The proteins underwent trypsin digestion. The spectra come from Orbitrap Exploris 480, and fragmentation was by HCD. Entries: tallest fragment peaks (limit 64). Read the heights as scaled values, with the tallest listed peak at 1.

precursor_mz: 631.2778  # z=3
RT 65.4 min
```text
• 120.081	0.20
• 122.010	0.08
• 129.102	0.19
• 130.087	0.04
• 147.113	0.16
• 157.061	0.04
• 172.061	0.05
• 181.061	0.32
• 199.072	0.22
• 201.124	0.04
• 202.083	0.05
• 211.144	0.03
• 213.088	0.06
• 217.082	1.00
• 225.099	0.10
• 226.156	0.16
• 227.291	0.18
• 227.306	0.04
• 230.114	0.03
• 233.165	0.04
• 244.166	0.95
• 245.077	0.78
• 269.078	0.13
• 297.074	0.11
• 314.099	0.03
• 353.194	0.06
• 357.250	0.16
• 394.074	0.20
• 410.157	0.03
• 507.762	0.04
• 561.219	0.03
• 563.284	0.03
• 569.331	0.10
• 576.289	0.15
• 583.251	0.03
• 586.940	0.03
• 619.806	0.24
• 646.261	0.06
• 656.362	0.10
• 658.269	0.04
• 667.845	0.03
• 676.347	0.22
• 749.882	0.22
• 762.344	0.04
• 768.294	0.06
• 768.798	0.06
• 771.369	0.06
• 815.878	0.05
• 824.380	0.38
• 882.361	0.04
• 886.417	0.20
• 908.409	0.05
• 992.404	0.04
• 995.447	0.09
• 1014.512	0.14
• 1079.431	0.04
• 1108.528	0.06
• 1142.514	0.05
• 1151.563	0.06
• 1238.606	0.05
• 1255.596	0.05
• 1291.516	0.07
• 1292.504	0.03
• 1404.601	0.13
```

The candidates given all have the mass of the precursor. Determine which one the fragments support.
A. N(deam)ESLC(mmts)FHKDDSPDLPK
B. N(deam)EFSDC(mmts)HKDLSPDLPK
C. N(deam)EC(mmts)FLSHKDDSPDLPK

It is C, N(deam)EC(mmts)FLSHKDDSPDLPK. Matched b and y ions stand at 14 for A, 8 for B and 19 for C.

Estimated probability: 98%
What each peak is: 147.113 [y1], 244.166 [y2], 357.250 [y3], 569.331 [y5], 656.362 [y6], 886.417 [y8], 1014.512 [y9], 507.762 [y9^2], 1151.563 [y10], 576.289 [y10^2], 1238.606 [y11], 619.806 [y11^2], 676.347 [y12^2], 749.882 [y13^2], 824.380 [y14^2], 245.077 [b2], 394.074 [b3], 561.219 [b9^2], 768.294 [b13^2], 129.102 [y1-18], 130.087 [y1-17], 226.156 [y2-18], 217.082 [a2], 201.124 [int LS], 211.144 [int LP], 213.088 [int PD], 225.099 [int SH], 269.078 [int C(mmts)F-28], 297.074 [int C(mmts)F], 353.194 [int SHK], 410.157 [int C(mmts)FL], 120.081 [Imm-F], 768.798 [b13^2+i]